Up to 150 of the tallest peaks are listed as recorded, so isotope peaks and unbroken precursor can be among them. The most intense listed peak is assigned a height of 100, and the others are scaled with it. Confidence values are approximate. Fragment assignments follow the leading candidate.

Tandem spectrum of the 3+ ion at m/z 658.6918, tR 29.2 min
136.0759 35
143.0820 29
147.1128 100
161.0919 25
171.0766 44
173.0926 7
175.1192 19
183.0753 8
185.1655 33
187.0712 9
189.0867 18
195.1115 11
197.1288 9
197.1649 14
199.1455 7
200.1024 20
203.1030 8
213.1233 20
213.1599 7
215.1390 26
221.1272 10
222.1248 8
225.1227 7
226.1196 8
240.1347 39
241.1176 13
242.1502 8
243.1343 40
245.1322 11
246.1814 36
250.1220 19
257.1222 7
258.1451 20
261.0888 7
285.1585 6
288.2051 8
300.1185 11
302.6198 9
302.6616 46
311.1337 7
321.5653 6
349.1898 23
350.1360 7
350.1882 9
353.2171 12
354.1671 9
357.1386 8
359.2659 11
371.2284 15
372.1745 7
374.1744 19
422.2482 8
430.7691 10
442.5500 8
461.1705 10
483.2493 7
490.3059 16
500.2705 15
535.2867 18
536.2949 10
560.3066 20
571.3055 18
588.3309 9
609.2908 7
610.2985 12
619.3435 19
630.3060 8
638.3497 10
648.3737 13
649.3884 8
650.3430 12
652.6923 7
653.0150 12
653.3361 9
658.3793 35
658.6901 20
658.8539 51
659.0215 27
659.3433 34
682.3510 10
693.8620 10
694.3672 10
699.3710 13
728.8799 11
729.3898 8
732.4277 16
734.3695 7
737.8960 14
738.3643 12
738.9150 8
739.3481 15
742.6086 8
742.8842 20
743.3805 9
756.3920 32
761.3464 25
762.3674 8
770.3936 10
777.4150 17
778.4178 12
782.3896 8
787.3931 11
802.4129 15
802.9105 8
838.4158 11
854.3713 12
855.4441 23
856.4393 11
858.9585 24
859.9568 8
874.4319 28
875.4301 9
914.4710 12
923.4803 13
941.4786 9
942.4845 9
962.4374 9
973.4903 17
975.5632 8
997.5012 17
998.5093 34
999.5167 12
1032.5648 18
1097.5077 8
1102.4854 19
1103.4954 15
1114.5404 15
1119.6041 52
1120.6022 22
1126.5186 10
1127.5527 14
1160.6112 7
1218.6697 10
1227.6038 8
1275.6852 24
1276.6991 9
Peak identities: 147.11 is y1 +K; 246.18 is y2 +V; 359.27 is y3 +L; 490.31 is y4 +M; 619.34 is y5 +E; 732.43 is y6 +L; 430.77 is y7²⁺ +K; 975.56 is y8 +D; 1032.56 is y9 +G; 1119.60 is y10 +S; 560.31 is y10²⁺; 1218.67 is y11 +V; 1275.69 is y12 +G; 638.35 is y12²⁺; 737.90 is y14²⁺ +AQ; 802.41 is y15²⁺ +E; 535.29 is y15³⁺; 858.96 is y16²⁺ +L; 923.48 is y17²⁺ +E; 258.15 is b2 +KE; 371.23 is b3 +L; 500.27 is b4 +E; 571.31 is b5 +A; 699.37 is b6 +Q; 350.19 is b6²⁺; 756.39 is b7 +G; 855.44 is b8 +V; 1114.54 is b11 +SGD; 742.88 is b14²⁺ +KLE; 914.47 is b17²⁺ +MLV; 422.25 is y7-NH3²⁺; 693.86 is y13-NH3²⁺; 728.88 is y14-H2O²⁺; 240.13 is b2-H2O; 241.12 is b2-NH3; 353.22 is b3-H2O; 483.25 is b4-NH3; 682.35 is b6-NH3; 738.36 is b7-H2O; 739.35 is b7-NH3; 838.42 is b8-NH3; 1097.51 is b11-NH3; 734.37 is b14-NH3²⁺; 652.69 is precursor-H2O³⁺; 653.02 is precursor-NH3³⁺; 658.69 is precursor³⁺; 185.17 is internal-LV-CO; 200.10 is internal-AQ; 213.16 is internal-LV; 215.14 is internal-EL-CO; 225.12 is internal-EL-H2O; 243.13 is internal-EL; 245.13 is internal-ML; 257.12 is internal-AQG; 261.09 is internal-EM; 354.17 is internal-ELE-H2O; 372.17 is internal-ELE; 374.17 is internal-LEM; 659.02 is precursor³⁺ iso1; 694.37 is y13-NH3²⁺ iso1; 743.38 is b14²⁺ iso1; 802.91 is y15²⁺ iso1; 1120.60 is y10 iso1; 1276.70 is y12 iso1
Shortlist:
1. KELEAQGVSGDKLEMLVK | very high
Mods: none
Chemical formula: C85H148N22O29S
Monoisotopic mass: 1973.0503 Da
Precursor mass error: +1.6 ppm
Intensity explained: 52%
Cleavages seen: 17 of 17
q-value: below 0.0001
Species: Echinococcus multilocularis
Stretches of unproven order: none

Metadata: The sample analysed here came from Echinococcus multilocularis. The sample: material: metacestode vesicle tissue; method: nanoLC C18, Q Exactive, data-dependent label-free. The peptides result from digestion with trypsin. Peptide fragmentation: HCD.